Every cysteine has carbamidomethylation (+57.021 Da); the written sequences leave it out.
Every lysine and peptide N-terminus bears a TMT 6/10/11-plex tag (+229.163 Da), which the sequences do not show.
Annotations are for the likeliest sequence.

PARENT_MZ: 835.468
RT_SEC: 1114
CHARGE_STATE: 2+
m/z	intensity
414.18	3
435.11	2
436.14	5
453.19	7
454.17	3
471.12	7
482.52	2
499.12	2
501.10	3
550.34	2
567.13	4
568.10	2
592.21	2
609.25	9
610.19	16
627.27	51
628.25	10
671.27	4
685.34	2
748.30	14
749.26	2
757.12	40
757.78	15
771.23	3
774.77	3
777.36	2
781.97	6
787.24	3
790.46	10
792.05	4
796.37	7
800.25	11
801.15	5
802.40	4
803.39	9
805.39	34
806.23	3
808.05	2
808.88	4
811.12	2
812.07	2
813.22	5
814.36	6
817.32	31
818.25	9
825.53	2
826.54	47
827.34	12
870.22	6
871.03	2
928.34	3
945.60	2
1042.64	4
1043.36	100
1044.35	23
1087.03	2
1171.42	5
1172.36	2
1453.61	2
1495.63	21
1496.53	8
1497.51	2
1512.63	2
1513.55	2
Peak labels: 499.12 y4; 627.27 y5; 870.22 y7; 685.34 y12 2+; 414.18 b2; 501.10 b3; 671.27 b5; 800.25 b6; 928.34 b7; 1043.36 b8; 1171.42 b9; 1495.63 b12; 748.30 b12 2+; 609.25 y5-H2O; 610.19 y5-NH3; 826.54 precursor-H2O 2+; 628.25 y5 M+1; 801.15 b6 M+1; 871.03 y7 M+1; 1044.35 b8 M+1; 1172.36 b9 M+1; 1496.53 b12 M+1
ID: AISGLEQDQPARR (0.99)
Calculated mass: 1668.9110 Da; Backbone bonds with an ion: 9 of 12; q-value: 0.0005; Protein's organism: Homo sapiens; Neutral mass: 1668.921 Da

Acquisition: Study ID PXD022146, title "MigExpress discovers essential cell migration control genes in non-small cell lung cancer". The sample was prepared from Homo sapiens. The sample: material: cultured cells (cell lysate); medium: RPMI with 10% FBS. Digestion of the proteins employed trypsin. Spectra were acquired by CID fragmentation; the instrument was Orbitrap Fusion Lumos. Fragments were measured at unit resolution, so match them within 0.5 m/z.